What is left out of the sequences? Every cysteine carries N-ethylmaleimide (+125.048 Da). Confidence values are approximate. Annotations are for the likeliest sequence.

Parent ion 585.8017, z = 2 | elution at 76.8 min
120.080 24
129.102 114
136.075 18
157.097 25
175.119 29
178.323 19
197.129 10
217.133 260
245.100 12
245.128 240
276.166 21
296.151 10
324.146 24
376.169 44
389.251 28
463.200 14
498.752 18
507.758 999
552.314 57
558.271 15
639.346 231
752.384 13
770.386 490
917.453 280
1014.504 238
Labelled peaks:
507.76 y8^2+
770.39 y6
917.45 y7
217.13 int. PF-28
245.13 int. PF
1014.50 y8
639.35 y5
129.10 a2
552.31 y4
376.17 int. PFM
175.12 y1
389.25 y3
157.10 b2
120.08 imm(F)
276.17 y2
136.08 imm(Y)
498.75 y8-18^2+
463.20 int. PFMS
197.13 int. VP
Candidate sequences: {"GVPFMSYLTR": "99%"}
Molecular formula: C54H83N13O14S
Monoisotopic mass: 1169.5903 Da
Error: -1.3 ppm
Residues the ladder does not order: G1-V2

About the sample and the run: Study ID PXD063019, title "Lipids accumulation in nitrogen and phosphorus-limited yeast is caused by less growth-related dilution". Species listed for the study: Yarrowia lipolytica and Rhodotorula toruloides. The digesting enzyme was trypsin. Acquired with HCD fragmentation.